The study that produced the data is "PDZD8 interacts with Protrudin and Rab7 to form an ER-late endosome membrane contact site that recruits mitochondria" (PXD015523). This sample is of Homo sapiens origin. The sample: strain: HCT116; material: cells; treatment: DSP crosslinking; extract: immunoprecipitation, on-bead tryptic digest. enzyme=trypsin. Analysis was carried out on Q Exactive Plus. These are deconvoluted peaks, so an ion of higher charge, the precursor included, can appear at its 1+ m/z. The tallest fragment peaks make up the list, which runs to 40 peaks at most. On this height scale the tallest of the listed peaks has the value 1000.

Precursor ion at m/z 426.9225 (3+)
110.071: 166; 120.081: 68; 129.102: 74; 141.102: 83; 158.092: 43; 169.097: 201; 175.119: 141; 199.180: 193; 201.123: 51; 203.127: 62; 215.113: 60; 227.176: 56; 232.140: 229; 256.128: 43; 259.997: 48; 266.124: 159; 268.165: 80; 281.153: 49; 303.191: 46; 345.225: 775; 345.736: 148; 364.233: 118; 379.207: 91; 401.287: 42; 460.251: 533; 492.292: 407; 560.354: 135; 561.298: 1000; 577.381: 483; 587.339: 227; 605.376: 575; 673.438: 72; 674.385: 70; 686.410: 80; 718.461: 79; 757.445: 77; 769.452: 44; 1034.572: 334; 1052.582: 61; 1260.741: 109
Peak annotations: 175.119 is y1, 232.140 is y2, 345.225 is y3, 460.251 is y4, 561.298 is y5, 281.153 is y5 2+, 674.385 is y6, 1052.582 is y9, 227.176 is b2, 364.233 is b3, 492.292 is b4, 605.376 is b5, 303.191 is b5 2+, 718.461 is b6, 158.092 is y1-NH3, 215.113 is y2-NH3, 769.452 is y7-H2O, 1034.572 is y9-H2O, 199.180 is a2, 577.381 is a5, 266.124 is int(HQ), 379.207 is int(IHQ), 110.071 is imm(H)
Rank 1: LIHQLLTDIGR, probability 99%
Modifications: none; Chemical formula: C57H99N17O16; Bond coverage: 9 of 10; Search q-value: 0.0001; From protein: Serine/threonine-protein kinase mTOR (MTOR, P42345); Location: 1956-1966